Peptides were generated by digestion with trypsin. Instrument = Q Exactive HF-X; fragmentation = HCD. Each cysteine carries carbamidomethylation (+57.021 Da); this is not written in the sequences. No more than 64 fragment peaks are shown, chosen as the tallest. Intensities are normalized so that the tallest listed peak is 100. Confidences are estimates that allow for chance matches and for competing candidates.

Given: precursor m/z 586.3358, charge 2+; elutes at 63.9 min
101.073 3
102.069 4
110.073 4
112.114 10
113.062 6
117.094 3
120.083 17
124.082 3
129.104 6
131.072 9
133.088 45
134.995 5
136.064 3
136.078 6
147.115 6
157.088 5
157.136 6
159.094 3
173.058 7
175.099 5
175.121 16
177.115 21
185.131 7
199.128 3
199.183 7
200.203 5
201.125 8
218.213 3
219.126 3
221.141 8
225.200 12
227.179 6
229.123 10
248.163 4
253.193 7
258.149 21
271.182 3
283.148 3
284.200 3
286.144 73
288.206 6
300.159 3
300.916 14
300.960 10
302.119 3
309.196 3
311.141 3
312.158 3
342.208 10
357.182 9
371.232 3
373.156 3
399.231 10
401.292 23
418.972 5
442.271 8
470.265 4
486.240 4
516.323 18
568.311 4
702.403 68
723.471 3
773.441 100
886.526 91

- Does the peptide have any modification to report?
  None to report.

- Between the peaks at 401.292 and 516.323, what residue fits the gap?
  The gap amounts to 115.031; the matching residue is aspartate (D) at residue mass 115.027.

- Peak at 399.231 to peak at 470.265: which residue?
  The distance between the peaks is 71.034, which fits the residue mass of alanine (A), 71.037.

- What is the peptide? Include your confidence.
  DGILAWDLLR 0.99

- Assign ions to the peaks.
  773.441 = y6, 886.526 = y7, 286.144 = b3, 702.403 = y5, 401.292 = y3, 258.149 = a3, 516.323 = y4, 175.121 = y1, 399.231 = b4, 342.208 = int(DLL), 229.123 = int(DL), 442.271 = a5, 201.125 = int(DL-CO), 199.183 = int(IL-CO), 173.058 = b2, 185.131 = int(LA), 157.136 = int(LA-CO), 227.179 = int(IL), 288.206 = y2, 486.240 = int(LAWD), 470.265 = b5, 159.094 = W immonium, 271.182 = y2-NH3, 371.232 = a4, 284.200 = int(GIL), 373.156 = int(AWD), 302.119 = int(WD)

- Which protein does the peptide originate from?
  tRNA uridine 5-carboxymethylaminomethyl modification enzyme MnmG (trmF, A0A1D2KGJ1, Brochothrix thermosphacta), residues 506 to 515.

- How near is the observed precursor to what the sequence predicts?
  The m/z should be 586.3271 in theory, so the error is +14.8 ppm.

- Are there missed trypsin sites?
  Count: 0.

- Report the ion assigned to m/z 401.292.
  The ion at m/z 401.292 is y3, corresponding to the last 3 residues (LLR), charge 1+.